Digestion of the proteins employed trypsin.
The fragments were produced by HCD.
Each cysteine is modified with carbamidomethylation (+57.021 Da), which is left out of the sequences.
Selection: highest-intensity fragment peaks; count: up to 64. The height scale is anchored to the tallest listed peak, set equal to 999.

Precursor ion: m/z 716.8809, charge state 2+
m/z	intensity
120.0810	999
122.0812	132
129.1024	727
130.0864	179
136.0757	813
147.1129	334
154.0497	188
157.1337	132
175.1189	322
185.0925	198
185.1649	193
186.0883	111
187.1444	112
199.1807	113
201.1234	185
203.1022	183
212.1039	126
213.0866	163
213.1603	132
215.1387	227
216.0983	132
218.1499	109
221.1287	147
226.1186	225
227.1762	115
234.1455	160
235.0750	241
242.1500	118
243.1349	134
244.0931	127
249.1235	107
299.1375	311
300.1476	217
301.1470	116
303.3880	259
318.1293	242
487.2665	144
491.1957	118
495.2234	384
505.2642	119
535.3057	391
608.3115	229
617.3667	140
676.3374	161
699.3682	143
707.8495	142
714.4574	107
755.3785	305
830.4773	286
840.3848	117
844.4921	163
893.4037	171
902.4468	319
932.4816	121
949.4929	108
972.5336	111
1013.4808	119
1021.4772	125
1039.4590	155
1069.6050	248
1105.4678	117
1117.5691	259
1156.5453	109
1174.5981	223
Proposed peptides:
* FTDPQNINALTAK, probability 90%
Chemical formula: C63H101N17O21; Theoretical neutral mass: 1431.7358 Da; Matched intensity: 28%; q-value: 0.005; Observed mass: 1431.747 Da; Stretches of unproven order: F1-T2, P4-Q5, N6-I7, N8-T11
Labelled peaks:
120.0810	999	immonium F
122.0812	132	?
129.1024	727	y1-H2O
130.0864	179	y1-NH3
136.0757	813	?
147.1129	334	y1
154.0497	188	?
157.1337	132	?
175.1189	322	?
185.0925	198	?
185.1649	193	?
186.0883	111	?
187.1444	112	?
199.1807	113	?
201.1234	185	y2-NH3
203.1022	183	?
212.1039	126	?
213.0866	163	?
213.1603	132	?
215.1387	227	?
216.0983	132	?
218.1499	109	y2
221.1287	147	a2
226.1186	225	?
227.1762	115	?
234.1455	160	?
235.0750	241	?
242.1500	118	?
243.1349	134	?
244.0931	127	?
249.1235	107	b2
299.1375	311	?
300.1476	217	?
301.1470	116	?
303.3880	259	?
318.1293	242	?
487.2665	144	?
491.1957	118	?
495.2234	384	?
505.2642	119	?
535.3057	391	y10^2
608.3115	229	?
617.3667	140	y6
676.3374	161	?
699.3682	143	?
707.8495	142	?
714.4574	107	?
755.3785	305	?
830.4773	286	?
840.3848	117	?
844.4921	163	y8
893.4037	171	?
902.4468	319	?
932.4816	121	?
949.4929	108	?
972.5336	111	?
1013.4808	119	?
1021.4772	125	?
1039.4590	155	?
1069.6050	248	y10
1105.4678	117	?
1117.5691	259	?
1156.5453	109	?
1174.5981	223	?